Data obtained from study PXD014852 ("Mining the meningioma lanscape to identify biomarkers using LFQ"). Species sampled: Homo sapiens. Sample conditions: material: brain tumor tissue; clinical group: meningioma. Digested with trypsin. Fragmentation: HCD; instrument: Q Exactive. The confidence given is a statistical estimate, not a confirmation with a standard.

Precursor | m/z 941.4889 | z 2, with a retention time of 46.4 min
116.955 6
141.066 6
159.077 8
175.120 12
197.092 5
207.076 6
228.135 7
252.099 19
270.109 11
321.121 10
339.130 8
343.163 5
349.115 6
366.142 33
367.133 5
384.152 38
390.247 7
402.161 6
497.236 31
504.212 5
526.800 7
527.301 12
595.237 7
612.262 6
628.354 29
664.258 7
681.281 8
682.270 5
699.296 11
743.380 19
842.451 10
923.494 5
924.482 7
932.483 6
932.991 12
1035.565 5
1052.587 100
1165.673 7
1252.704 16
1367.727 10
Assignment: [Carbamidomethyl]-ETNLDSLPLVDTHSKR (fair, 65%); else E[Carbamidomethyl]TNLDSLPLVDTHSKR (speculative, 5%)
Same sequence; the site is what is uncertain.
Measured neutral mass: 1880.963 Da
Peak assignments (first sequence):
  159.077 a1
  175.120 y1
  228.135 internal-NL
  270.109 b2-18
  343.163 internal-NLD
  384.152 b3-18
  390.247 y3
  402.161 b3
  497.236 b4-18
  526.800 y9^2
  527.301 y4
  612.262 b5-18
  628.354 y5
  699.296 b6-18
  743.380 y6
  842.451 y7
  932.483 parent-18^2
  932.991 parent-18^2 iso1
  1035.565 y9-17
  1052.587 y9
  1165.673 y10
  1252.704 y11
  1367.727 y12